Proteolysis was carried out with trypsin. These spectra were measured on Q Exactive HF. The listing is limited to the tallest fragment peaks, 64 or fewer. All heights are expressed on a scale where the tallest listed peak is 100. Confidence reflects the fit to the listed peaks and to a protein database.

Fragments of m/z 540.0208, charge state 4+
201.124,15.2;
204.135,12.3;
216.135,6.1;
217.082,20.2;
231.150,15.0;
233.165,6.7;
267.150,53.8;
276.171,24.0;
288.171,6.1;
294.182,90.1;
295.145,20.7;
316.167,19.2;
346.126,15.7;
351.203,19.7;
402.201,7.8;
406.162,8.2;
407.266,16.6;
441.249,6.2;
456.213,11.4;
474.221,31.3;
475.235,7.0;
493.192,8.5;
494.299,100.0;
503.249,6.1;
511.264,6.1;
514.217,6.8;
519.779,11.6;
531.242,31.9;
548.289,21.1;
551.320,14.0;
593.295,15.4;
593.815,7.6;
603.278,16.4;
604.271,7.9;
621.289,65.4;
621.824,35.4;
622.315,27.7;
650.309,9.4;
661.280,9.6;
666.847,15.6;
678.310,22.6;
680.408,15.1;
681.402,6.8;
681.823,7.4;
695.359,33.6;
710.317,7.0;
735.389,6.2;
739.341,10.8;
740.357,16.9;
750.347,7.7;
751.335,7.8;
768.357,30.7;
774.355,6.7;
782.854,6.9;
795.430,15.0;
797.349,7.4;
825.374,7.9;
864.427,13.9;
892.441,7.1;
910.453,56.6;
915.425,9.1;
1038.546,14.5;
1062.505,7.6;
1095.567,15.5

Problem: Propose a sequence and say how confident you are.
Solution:
1. KSEEFFFFK(cam)DDSVSLFK (high, 90%)

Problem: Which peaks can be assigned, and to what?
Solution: 294.182 y2+; 407.266 y3+; 204.135 y3++; 494.299 y4+; 795.430 y7+; 910.453 y8+; 1095.567 y9+; 548.289 y9++; 621.824 y10++; 695.359 y11++; 216.135 b2+; 474.221 b4+; 621.289 b5+; 768.357 b6+; 915.425 b7+; 1062.505 b8+; 681.823 b10++; 739.341 b11++; 782.854 b12++; 276.171 y2-H2O+; 892.441 y8-H2O+; 456.213 b4-H2O+; 603.278 b5-H2O+; 750.347 b6-H2O+; 751.335 b6-NH3+; 593.295 a5+; 201.124 SL internal; 217.082 SE internal; 267.150 FF-CO internal; 295.145 FF internal; 346.126 SEE internal; 406.162 EEF internal; 493.192 SEEF internal